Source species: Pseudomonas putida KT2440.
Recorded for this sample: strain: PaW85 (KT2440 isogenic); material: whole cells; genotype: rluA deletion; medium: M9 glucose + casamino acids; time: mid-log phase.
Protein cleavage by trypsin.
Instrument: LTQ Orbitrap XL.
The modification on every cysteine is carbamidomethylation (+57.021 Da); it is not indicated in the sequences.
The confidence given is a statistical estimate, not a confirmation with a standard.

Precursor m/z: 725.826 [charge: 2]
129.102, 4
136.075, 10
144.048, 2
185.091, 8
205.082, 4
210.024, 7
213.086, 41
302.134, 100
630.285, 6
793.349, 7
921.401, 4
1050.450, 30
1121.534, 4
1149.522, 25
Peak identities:
y2 +DA: 205.082
y3 +P: 302.134
b5: 630.285
b6 +Y: 793.349
b7 +Q: 921.401
b8 +E: 1050.450
b9 +V: 1149.522
internal PD-CO: 185.091
internal PD: 213.086
immonium Y: 136.075
Rank 1: YSLEHYQEVPDA
Confidence: near certain
Alternatives: none
Calculated mass: 1449.6412 Da | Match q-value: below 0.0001 | Protein's organism: Pseudomonas putida | Observed mass: 1449.637 Da